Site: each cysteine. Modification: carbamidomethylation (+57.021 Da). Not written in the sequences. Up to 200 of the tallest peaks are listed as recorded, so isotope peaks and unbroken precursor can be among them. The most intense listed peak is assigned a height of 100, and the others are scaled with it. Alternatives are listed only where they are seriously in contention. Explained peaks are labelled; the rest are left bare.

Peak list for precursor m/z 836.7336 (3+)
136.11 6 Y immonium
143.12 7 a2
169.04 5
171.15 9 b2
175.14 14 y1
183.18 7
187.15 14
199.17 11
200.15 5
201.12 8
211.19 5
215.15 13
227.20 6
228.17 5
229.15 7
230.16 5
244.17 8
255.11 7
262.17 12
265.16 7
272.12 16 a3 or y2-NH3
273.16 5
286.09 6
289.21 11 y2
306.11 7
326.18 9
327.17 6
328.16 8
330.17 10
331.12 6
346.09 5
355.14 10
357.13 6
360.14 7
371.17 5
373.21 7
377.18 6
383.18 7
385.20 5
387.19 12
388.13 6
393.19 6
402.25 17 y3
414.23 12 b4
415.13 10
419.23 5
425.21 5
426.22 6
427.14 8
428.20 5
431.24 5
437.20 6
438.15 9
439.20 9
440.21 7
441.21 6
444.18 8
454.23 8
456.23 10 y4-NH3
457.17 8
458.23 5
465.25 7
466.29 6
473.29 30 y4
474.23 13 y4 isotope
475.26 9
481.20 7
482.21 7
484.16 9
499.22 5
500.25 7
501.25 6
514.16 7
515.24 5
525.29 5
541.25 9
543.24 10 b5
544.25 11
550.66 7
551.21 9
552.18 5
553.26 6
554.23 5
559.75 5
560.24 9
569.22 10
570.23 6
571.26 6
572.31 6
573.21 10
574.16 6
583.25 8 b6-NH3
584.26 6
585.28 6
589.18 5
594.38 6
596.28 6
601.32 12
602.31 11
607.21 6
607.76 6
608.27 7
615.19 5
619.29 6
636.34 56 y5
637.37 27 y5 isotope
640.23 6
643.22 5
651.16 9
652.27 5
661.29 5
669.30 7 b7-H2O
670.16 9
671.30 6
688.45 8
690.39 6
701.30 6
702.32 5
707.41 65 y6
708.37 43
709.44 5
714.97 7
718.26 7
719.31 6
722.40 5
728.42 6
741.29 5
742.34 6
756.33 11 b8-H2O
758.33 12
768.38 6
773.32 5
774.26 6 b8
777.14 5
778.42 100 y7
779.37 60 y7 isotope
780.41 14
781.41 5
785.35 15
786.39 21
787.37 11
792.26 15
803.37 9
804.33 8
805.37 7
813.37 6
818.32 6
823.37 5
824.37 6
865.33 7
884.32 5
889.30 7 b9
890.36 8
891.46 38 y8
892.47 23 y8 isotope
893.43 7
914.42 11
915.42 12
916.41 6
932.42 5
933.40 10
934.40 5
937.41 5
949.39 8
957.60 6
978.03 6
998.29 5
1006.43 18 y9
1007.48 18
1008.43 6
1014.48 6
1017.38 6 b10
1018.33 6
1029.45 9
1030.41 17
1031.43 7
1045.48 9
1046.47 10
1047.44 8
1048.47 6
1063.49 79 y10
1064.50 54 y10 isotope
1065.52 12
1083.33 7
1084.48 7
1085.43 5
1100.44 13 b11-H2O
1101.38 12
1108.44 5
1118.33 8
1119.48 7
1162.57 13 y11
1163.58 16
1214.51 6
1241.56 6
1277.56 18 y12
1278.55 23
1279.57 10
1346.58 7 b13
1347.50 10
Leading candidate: VAENEGSSDQTLDVGDIAAYALNR
Match confidence: 99%
Modifications: none; Elemental formula: C104H166N30O42; Calculated monoisotopic mass: 2507.1776 Da; Precursor mass error: +0.6 ppm; Matched intensity: 37%; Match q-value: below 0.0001; Protein: Late competence development protein ComFB (Tery_1169, Q116P4); Protein positions: 78-101; Neutral mass: 2507.179 Da; Order not fixed by the main ion series: V1-A2, E3-N4, G6-S8, T11-L12

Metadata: In terms of species, the sample is from Trichodesmium erythraeum IMS101. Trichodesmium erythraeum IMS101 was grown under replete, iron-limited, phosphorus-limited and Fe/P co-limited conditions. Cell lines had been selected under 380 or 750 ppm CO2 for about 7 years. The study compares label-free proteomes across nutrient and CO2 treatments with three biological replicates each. Conditions of this sample: strain: IMS101. Peptides were produced with trypsin as the protease. For these measurements the instrument was Orbitrap Fusion. Expect fragment mass errors of up to 0.5 m/z.